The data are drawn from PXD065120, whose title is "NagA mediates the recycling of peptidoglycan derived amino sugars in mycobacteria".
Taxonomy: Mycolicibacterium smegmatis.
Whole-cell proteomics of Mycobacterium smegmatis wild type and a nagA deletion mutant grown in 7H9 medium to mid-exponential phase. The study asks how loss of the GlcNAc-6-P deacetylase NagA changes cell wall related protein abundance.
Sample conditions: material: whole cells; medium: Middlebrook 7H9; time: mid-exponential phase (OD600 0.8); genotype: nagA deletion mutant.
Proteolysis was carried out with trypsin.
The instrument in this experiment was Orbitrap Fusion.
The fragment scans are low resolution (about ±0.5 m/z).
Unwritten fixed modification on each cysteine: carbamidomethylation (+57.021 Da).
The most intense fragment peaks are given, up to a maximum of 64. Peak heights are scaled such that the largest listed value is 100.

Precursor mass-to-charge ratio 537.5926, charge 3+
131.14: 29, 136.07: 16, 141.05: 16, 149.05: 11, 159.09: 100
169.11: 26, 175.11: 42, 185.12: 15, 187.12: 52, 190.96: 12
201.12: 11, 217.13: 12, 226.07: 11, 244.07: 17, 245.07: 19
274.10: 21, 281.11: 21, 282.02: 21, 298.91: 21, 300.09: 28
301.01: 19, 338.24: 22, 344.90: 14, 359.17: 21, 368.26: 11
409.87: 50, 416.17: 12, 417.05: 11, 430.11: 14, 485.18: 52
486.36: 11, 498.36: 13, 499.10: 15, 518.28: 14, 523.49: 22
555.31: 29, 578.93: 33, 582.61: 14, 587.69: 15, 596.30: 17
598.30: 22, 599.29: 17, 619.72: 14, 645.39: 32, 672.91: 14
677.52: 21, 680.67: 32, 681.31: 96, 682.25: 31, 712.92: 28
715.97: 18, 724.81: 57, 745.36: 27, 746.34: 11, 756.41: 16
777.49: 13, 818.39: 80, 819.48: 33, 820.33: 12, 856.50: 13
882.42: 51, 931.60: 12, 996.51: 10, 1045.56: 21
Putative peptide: VSADENLHM(+15.99)IFYR
Confidence: 99%
PTMs: oxidation on M9
Bonds covered: 10 of 12
Protein: Acyl-acyl-carrier protein desaturase DesA1 (des, I7FL78)
Taxon: Mycolicibacterium smegmatis
Stretches of unproven order: E5-L7
Marked peaks: y1 at 175.11, y2 at 338.24, y3 at 485.18, y4 at 598.30, y5 at 745.36, y6 at 882.42, y9 2+ at 619.72, y10 2+ at 677.52, y11 2+ at 712.92, y12 2+ at 756.41, b2 at 187.12, b2-H2O at 169.11, a2 at 159.09, y7 2+ or b9-H2O 2+ at 498.36, Imm-Y at 136.07, y3 iso1 at 486.36, y5 iso1 at 746.34